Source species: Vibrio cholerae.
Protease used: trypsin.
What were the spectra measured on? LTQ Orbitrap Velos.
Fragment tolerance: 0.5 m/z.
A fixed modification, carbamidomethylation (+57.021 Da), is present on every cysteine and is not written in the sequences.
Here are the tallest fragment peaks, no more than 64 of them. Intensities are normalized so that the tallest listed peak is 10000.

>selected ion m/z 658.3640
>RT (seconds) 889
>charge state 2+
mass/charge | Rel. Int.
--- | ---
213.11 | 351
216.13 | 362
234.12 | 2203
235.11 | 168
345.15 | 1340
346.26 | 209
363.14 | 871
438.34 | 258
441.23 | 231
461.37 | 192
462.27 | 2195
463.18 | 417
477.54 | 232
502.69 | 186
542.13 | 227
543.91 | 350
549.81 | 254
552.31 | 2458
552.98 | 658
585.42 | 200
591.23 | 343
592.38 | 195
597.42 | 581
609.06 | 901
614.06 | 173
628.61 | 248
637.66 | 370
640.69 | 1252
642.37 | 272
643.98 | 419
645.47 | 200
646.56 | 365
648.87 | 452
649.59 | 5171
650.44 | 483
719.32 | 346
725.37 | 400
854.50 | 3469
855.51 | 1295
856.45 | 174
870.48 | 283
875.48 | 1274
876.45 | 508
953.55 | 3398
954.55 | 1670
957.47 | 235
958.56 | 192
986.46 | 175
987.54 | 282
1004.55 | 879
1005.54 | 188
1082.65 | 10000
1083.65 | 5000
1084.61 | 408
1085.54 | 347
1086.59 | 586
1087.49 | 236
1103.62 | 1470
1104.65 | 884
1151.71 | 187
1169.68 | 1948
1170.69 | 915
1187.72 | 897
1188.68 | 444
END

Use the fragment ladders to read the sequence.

The precursor ion at m/z 658.3640 carries charge 2+, so its neutral mass is 1314.713 Da.

With water plus a proton (19.018) as the starting point, the y ladder from the C-terminus reads:
y2 234.12: +215.10 = a gap, perhaps K/Q + S, or N + T
y3 363.14: +129.02 = E
y4 462.27: +99.13 = V
y5 591.23: +128.96 = E
y6 719.32: +128.09 = K/Q
y7 875.48: +156.16 = R
y8 1004.55: +129.07 = E
y9 1103.62: +99.07 = V
Delta (MH+ - last y): 212.10 = a gap, perhaps D + P, or L/I + V

We read the b series from the N-terminus, starting from a proton (1.007):
b2 213.11: +212.10 = a gap, perhaps D + P, or L/I + V
b4 441.23: +228.12 = a gap, perhaps D + L/I, or E + V, or M + P, or N + N
b5 597.42: +156.19 = R
b6 725.37: +127.95 = K/Q
b7 854.50: +129.13 = E
b8 953.55: +99.05 = V
b9 1082.65: +129.10 = E
b10 1169.68: +87.03 = S
Last b ion to whole peptide (MH+, less water): 128.03 = K/Q

The steps fix {212.10}VER(K/Q)EVES(K/Q), where a mass stands for residues that they leave open.

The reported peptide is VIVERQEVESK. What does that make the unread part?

212.10 Da is VI, whose residues add up to 212.152.
Peptide mass: 1314.714 Da (calculated).

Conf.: confident
Explained peaks:
y2+ +SK: 234.12
y3+ +E: 363.14
y4+ +V: 462.27
y5+ +E: 591.23
y6+ +Q: 719.32
y7+ +R: 875.48
y7++: 438.34
y8+ +E: 1004.55
y9+ +V: 1103.62
y9++: 552.31
y10++ +I: 609.06
b2+ +VI: 213.11
b4+ +VE: 441.23
b5+ +R: 597.42
b6+ +Q: 725.37
b7+ +E: 854.50
b8+ +V: 953.55
b9+ +E: 1082.65
b10+ +S: 1169.68
y2-H2O+: 216.13
y3-H2O+: 345.15
y8-NH3+: 987.54
y9-NH3+: 1086.59
b10-H2O+: 1151.71
precursor-H2O++: 649.59
y4+ M+1: 463.18
b7+ M+1: 855.51
y7+ M+1: 876.45
b8+ M+1: 954.55
y8+ M+1: 1005.54
b9+ M+1: 1083.65
y9-NH3+ M+1: 1087.49
y9+ M+1: 1104.65
b10+ M+1: 1170.69